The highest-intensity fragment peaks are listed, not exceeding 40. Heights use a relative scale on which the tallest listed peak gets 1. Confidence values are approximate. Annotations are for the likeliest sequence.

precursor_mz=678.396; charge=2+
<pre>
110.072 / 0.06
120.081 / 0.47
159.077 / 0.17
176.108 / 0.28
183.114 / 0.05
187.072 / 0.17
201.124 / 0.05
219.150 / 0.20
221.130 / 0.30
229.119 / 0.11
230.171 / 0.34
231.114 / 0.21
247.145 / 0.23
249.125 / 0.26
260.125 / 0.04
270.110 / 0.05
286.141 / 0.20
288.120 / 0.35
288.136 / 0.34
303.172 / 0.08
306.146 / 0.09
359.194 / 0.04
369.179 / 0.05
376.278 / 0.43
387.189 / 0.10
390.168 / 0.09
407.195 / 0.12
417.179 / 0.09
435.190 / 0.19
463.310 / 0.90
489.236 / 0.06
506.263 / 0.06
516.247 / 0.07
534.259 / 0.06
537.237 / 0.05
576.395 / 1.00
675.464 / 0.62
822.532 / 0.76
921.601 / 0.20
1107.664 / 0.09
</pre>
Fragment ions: 120.081 -> F immonium, 159.077 -> int(TG), 183.114 -> int(LS-18), 187.072 -> int(GE), 201.124 -> int(LS), 219.150 -> int(VF-28), 221.130 -> a2, 229.119 -> int(EV), 230.171 -> cleaved tag, 231.114 -> b2-18, 247.145 -> int(VF), 249.125 -> b2, 270.110 -> int(TGE-18), 286.141 -> int(GEV), 288.120 -> int(TGE), 288.136 -> b3-18, 306.146 -> b3, 376.278 -> y1, 387.189 -> int(TGEV), 407.195 -> a4, 417.179 -> b4-18, 435.190 -> b4, 463.310 -> y2, 506.263 -> a5, 516.247 -> b5-18, 534.259 -> b5, 576.395 -> y3, 675.464 -> y4, 822.532 -> y5, 921.601 -> y6, 1107.664 -> y8
Proposed peptides:
1) FTGEVFVLSK(tmt), probability 0.99
Matched intensity: 92%
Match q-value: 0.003
Protein match: Elongation factor Tu (tuf, B8G1W4)
Species: Desulfitobacterium hafniense

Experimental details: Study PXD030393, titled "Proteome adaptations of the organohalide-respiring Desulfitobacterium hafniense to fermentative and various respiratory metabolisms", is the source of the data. The sample was obtained from Desulfitobacterium hafniense DCB-2. Conditions of this sample: strain: DCB-2; material: cells; extract: OFF-Gel peptide fraction; fraction: 05. Proteolysis was carried out with trypsin. Spectra were recorded on Orbitrap Fusion Lumos using HCD fragmentation.